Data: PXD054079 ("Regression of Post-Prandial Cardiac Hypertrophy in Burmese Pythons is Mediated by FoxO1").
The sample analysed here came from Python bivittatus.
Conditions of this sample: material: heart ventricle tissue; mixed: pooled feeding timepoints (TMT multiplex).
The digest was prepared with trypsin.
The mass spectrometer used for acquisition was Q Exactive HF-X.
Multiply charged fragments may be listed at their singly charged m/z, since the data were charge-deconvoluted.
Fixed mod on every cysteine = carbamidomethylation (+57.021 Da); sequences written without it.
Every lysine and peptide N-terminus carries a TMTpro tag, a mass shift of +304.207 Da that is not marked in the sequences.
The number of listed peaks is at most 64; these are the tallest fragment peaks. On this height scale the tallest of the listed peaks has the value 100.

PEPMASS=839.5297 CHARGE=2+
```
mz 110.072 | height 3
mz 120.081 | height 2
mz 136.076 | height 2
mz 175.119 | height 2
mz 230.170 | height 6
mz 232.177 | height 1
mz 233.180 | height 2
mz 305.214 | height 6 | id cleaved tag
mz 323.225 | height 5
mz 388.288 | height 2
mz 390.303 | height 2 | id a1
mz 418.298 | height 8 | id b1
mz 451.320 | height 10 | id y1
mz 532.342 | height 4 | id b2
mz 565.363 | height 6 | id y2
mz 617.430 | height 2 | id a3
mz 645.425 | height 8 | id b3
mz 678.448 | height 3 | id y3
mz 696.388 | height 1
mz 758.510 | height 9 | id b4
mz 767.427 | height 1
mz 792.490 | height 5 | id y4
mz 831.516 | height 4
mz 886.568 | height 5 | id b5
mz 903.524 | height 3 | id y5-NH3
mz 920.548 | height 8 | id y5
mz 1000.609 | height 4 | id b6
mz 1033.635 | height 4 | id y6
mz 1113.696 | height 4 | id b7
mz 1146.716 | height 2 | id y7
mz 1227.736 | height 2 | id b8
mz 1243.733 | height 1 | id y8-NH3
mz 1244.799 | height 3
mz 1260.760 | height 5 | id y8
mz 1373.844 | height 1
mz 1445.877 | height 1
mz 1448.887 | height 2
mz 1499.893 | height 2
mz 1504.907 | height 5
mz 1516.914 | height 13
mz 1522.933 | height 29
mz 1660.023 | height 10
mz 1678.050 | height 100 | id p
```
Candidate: LNLIQNLNK
Estimated probability: 99%
Modifications: only the fixed ones
Molecular formula: C63[13C]14H134N16[15N]4O20
Calculated monoisotopic mass: 1677.0434 Da
Mass error: +0.8 ppm
Share of listed intensity explained: 67%
Protein's organism: Python bivittatus
Order not shown by the fragments: none